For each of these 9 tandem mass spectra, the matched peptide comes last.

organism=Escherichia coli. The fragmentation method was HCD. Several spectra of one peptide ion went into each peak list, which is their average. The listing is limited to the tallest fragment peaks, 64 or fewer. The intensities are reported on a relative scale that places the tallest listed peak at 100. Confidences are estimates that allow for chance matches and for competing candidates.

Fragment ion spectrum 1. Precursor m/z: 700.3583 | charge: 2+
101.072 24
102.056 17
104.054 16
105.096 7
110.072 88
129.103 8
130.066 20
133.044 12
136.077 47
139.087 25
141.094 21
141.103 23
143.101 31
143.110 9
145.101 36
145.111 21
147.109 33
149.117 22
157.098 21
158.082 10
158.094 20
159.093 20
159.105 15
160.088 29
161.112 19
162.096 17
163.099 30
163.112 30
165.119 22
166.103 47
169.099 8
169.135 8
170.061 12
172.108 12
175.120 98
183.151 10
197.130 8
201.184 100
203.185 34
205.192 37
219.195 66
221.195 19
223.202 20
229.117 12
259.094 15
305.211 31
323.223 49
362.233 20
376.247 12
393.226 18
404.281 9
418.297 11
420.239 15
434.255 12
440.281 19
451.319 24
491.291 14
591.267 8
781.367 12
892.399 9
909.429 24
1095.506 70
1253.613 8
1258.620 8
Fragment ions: 175.120 y1; 393.226 y3; 781.367 y6; 909.429 y7; 491.291 b1; 158.094 y1-NH3; 892.399 y7-NH3; 101.072 imm. Q; 102.056 imm. E; 133.044 imm. C(cam); 159.093 imm. W; 305.211 intact tag
Call: (itraq8)-WQC(cam)VEFAR [good]
Mods: an iTRAQ 8-plex tag on the N-terminus and carbamidomethylation on C3
Formula: C56[13C]7H94N17[15N]O16S
Intensity explained: 19%
Order not shown by the fragments: C3-E5, F6-A7

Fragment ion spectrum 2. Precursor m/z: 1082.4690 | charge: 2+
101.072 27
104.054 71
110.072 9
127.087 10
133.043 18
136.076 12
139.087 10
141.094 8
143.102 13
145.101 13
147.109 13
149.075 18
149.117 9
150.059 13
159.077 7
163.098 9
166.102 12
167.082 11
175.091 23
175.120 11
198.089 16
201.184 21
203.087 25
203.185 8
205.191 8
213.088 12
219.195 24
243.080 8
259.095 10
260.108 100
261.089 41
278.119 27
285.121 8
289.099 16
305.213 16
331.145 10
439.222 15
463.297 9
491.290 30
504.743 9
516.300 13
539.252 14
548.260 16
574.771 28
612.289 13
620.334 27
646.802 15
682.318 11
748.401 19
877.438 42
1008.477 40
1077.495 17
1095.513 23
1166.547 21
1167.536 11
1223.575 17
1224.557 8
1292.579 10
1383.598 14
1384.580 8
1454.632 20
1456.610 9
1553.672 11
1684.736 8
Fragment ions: 150.059 y1; 278.119 y2; 491.290 b1; 620.334 b2; 748.401 b3; 877.438 b4; 1008.477 b5; 1095.513 b6; 1166.547 b7; 1223.575 b8; 1383.598 b9; 1454.632 b10; 1553.672 b11; 1684.736 b12; 260.108 y2-H2O; 261.089 y2-NH3; 1077.495 b6-H2O; 463.297 a1; 289.099 int(AGC(cam)); 331.145 int(C(cam)AV); 101.072 imm. Q; 104.054 imm. M; 133.043 imm. C(cam); 305.213 intact tag; 1167.536 b7+i; 1384.580 b9+i
Call: (itraq8)-WEQEMSAGC(cam)AVMAMQM [firm]
Mods: an iTRAQ 8-plex tag on the N-terminus and carbamidomethylation on C9
Formula: C82[13C]7H142N23[15N]O28S5
Intensity explained: 57%
Order not shown by the fragments: A13-M14

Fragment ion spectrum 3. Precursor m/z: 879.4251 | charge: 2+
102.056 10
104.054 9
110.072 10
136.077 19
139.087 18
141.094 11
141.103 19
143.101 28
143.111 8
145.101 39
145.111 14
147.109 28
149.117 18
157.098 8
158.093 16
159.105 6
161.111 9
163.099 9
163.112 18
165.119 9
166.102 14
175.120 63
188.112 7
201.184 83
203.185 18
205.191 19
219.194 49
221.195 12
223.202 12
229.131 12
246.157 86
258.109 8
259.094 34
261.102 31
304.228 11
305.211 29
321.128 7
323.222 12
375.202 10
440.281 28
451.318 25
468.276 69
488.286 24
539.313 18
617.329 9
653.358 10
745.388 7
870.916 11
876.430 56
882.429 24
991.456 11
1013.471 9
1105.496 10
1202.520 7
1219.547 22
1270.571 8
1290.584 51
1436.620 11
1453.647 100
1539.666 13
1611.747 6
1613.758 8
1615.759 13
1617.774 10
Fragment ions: 175.120 y1; 246.157 y2; 375.202 y3; 488.286 y4; 617.329 y5; 745.388 y6; 876.430 y7; 991.456 y8; 1105.496 y9; 1219.547 y10; 1290.584 y11; 468.276 b1; 539.313 b2; 653.358 b3; 882.429 b5; 1013.471 b6; 1270.571 b8; 158.093 y1-NH3; 229.131 y2-NH3; 1202.520 y10-NH3; 440.281 a1; 870.916 parent-NH3^2; 258.109 int(QE); 102.056 imm. E; 104.054 imm. M; 136.077 imm. Y; 305.211 intact tag
Call: (itraq8)-YANNDMQELEAR [firm]
Mods: an iTRAQ 8-plex tag on the N-terminus
Formula: C66[13C]7H116N21[15N]O26S
Intensity explained: 46%
Order not shown by the fragments: none

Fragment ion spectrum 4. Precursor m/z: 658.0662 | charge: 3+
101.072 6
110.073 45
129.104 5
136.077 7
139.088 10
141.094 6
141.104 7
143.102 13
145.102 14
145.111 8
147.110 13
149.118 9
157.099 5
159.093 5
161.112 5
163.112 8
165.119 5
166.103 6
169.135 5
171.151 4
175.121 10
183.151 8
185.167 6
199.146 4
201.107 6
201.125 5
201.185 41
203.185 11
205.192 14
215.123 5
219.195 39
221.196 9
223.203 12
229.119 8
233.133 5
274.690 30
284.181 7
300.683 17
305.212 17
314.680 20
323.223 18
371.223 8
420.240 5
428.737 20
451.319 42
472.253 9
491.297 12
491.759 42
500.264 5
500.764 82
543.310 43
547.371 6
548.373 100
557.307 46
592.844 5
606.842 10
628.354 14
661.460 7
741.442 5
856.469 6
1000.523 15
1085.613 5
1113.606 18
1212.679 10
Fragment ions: 451.319 y1; 548.373 y2; 274.690 y2^2; 661.460 y3; 491.297 b1; 628.354 b2; 314.680 b2^2; 741.442 b3; 371.223 b3^2; 856.469 b4; 428.737 b4^2; 472.253 b5^2; 1000.523 b6; 500.764 b6^2; 1113.606 b7; 557.307 b7^2; 1212.679 b8; 606.842 b8^2; 491.759 b6-H2O^2; 1085.613 a7; 171.151 int(VV-CO); 199.146 int(VV); 201.125 int(LD-CO); 229.119 int(LD); 110.073 imm. H; 159.093 imm. W; 305.212 intact tag
Call: (itraq8)-WHLDSGLVVIPK(itraq8) [firm]
Mods: an iTRAQ 8-plex tag on the N-terminus and an iTRAQ 8-plex tag on K12
Formula: C79[13C]14H150N22[15N]2O22
Intensity explained: 60%
Order not shown by the fragments: none

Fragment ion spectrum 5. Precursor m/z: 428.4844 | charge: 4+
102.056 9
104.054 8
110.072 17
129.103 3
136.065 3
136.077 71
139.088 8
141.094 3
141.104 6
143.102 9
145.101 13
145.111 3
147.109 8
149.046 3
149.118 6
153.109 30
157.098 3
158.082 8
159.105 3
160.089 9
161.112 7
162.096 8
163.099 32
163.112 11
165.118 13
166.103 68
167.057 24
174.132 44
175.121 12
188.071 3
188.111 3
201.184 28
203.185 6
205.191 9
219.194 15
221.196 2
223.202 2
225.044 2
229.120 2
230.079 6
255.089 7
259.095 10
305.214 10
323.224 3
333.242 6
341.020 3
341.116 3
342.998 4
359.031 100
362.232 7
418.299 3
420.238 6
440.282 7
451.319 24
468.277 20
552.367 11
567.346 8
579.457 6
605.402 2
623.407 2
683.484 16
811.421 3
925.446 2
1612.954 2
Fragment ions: 451.319 y1; 552.367 y2; 623.407 y3; 468.277 b1; 567.346 b2; 811.421 b4; 605.402 y3-H2O; 440.282 a1; 102.056 imm. E; 136.077 imm. Y; 305.214 intact tag
Call: (itraq8)-YVEDNYATK(itraq8) [firm]
Mods: an iTRAQ 8-plex tag on the N-terminus and an iTRAQ 8-plex tag on K9
Formula: C63[13C]14H119N17[15N]2O24
Intensity explained: 21%
Order not shown by the fragments: E3-D4, N5-Y6

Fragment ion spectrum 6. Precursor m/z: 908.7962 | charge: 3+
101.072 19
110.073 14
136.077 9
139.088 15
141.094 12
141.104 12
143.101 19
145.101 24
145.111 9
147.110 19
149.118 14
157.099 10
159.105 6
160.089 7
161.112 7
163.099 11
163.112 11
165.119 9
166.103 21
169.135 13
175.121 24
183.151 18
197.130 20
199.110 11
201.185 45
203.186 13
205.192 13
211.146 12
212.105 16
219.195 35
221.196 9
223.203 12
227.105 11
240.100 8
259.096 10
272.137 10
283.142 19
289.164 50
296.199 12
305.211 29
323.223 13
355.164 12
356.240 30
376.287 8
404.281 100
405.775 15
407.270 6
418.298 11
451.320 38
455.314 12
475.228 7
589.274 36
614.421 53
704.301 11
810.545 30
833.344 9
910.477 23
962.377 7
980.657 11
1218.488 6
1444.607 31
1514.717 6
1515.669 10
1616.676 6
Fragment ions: 175.121 y1; 289.164 y2; 475.228 y4; 589.274 y5; 704.301 y6; 833.344 y7; 962.377 y8; 1218.488 y10; 1444.607 y12; 1616.676 y14; 404.281 b1; 614.421 b3; 810.545 b5; 980.657 b7; 272.137 y2-NH3; 376.287 a1; 296.199 int(PVV); 355.164 int(PEQ); 407.270 int(PLPV); 101.072 imm. Q; 305.211 intact tag
Call: (itraq8)-VPLPVVAQTAPEQQEEN(deam)NADNR [good]
Mods: an iTRAQ 8-plex tag on the N-terminus and deamidation on N17
Formula: C108[13C]7H186N33[15N]O42
Intensity explained: 42%
Order not shown by the fragments: P2-L3, P4-V5, V6-A7, T9-A10, P11-E12, A19-D20

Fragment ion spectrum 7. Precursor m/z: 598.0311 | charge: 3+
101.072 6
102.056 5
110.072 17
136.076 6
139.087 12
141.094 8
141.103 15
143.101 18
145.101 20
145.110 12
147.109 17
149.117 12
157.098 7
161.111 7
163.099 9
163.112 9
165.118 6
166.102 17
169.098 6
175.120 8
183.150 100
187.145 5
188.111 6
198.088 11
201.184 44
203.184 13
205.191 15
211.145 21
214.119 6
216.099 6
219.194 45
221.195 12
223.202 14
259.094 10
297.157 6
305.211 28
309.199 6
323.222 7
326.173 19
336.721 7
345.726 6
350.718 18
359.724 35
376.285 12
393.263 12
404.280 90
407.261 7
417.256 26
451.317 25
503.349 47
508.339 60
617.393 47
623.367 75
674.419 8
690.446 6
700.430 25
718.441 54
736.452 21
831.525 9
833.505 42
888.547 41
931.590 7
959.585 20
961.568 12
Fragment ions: 451.317 y1; 508.339 y2; 623.367 y3; 736.452 y4; 833.505 y5; 417.256 y5^2; 961.568 y7; 404.280 b1; 503.349 b2; 617.393 b3; 718.441 b4; 831.525 b5; 888.547 b6; 959.585 b7; 359.724 y4-H2O^2; 700.430 b4-H2O; 376.285 a1; 690.446 a4; 931.590 a7; 141.103 int(AP-CO); 169.098 int(AP); 183.150 int(PI-CO); 198.088 int(NT-H2O); 211.145 int(PI); 214.119 int(VN); 216.099 int(NT); 326.173 int(PID); 305.211 intact tag
Call: (itraq8)-VVNTLGAPIDGK(itraq8) [firm]
Mods: an iTRAQ 8-plex tag on the N-terminus and an iTRAQ 8-plex tag on K12
Formula: C66[13C]14H138N20[15N]2O23
Intensity explained: 67%
Order not shown by the fragments: none

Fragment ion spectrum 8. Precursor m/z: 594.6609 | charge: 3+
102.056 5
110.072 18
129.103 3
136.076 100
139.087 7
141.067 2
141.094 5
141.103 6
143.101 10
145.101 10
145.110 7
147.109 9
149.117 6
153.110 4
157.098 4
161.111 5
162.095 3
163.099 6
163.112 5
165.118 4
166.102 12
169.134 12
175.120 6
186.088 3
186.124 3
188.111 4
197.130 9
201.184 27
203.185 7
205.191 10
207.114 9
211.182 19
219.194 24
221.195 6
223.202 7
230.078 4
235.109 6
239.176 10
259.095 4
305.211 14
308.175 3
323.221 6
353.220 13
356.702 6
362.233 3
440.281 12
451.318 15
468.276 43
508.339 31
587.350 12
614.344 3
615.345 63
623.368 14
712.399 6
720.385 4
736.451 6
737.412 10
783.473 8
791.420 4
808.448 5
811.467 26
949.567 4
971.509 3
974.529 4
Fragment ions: 451.318 y1; 508.339 y2; 623.368 y3; 737.412 y4; 808.448 y5; 971.509 y6; 468.276 b1; 615.345 b2; 712.399 b3; 811.467 b4; 974.529 b5; 720.385 y4-NH3; 791.420 y5-NH3; 440.281 a1; 587.350 a2; 783.473 a4; 169.134 int(PV-CO); 186.088 int(AN); 197.130 int(PV); 207.114 int(YA-CO); 230.078 int(ND); 235.109 int(YA); 136.076 imm. Y; 305.211 intact tag
Call: (itraq8)-YFPVYANDGK(itraq8) [firm]
Mods: an iTRAQ 8-plex tag on the N-terminus and an iTRAQ 8-plex tag on K10
Formula: C70[13C]14H124N18[15N]2O22
Intensity explained: 58%
Order not shown by the fragments: none

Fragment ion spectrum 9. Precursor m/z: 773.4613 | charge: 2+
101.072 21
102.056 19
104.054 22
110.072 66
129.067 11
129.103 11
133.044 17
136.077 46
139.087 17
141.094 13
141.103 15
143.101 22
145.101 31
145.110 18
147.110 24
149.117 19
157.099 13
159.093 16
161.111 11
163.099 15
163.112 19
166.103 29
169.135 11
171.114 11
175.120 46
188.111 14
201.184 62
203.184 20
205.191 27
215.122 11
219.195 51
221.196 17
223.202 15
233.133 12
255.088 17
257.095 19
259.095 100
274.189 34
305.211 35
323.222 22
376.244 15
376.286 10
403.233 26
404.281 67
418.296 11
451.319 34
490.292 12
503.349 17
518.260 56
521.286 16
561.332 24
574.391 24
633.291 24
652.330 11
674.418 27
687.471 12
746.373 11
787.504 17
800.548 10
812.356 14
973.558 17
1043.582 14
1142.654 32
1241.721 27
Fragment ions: 175.120 y1; 274.189 y2; 403.233 y3; 518.260 y4; 633.291 y5; 746.373 y6; 1043.582 y9; 1142.654 y10; 404.281 b1; 503.349 b2; 574.391 b3; 687.471 b4; 376.286 a1; 102.056 imm. E; 305.211 intact tag
Call: (itraq8)-VVAILLN(deam)DEVR [firm]
Mods: an iTRAQ 8-plex tag on the N-terminus and deamidation on N7
Formula: C62[13C]7H120N17[15N]O21
Intensity explained: 28%
Order not shown by the fragments: none